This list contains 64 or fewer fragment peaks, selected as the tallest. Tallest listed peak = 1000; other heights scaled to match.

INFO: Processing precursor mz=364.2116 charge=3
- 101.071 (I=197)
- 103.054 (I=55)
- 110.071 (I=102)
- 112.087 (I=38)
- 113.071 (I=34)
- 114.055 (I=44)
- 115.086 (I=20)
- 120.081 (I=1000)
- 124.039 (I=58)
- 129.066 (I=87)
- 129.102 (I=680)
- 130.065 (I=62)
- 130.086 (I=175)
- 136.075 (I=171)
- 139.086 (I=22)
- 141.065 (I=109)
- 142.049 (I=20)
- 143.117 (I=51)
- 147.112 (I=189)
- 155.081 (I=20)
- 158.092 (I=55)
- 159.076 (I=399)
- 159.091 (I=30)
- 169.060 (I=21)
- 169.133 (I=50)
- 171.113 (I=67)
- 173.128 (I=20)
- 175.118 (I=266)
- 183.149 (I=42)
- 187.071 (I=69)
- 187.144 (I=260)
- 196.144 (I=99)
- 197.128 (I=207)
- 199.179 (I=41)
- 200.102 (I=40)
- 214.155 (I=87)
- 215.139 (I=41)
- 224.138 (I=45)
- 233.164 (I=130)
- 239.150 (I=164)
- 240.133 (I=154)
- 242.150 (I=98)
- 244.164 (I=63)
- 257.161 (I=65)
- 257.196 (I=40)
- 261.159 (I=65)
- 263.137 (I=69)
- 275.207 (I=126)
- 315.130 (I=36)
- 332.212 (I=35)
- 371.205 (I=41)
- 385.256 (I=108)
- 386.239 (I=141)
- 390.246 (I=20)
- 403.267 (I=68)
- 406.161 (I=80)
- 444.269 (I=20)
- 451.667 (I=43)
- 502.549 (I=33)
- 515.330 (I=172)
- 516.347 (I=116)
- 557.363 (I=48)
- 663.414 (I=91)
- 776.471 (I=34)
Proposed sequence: DAQIFIQKK (prob. 70%) / DAQLFIQKK (prob. 30%)
Mass alone cannot separate the I and L versions.
Precursor neutral mass: 1089.613 Da
Peak annotations (top candidate): 120.081 (imm(F)); 129.102 (y1-H2O); 159.076 (a2); 101.071 (imm(Q)); 147.112 (y1); 130.086 (y1-NH3); 386.239 (y3-NH3); 275.207 (y2); 516.347 (y4); 385.256 (y3-H2O); 663.414 (y5); 187.071 (b2); 403.267 (y3); 257.196 (y2-H2O); 315.130 (b3); 332.212 (y5++); 169.060 (b2-H2O); 444.269 (y7-NH3++)

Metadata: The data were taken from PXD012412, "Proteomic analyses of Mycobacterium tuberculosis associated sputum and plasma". Organisms in this study: Mycobacterium tuberculosis and Homo sapiens. Enzyme used for proteolysis: trypsin. Acquired on Q Exactive with HCD.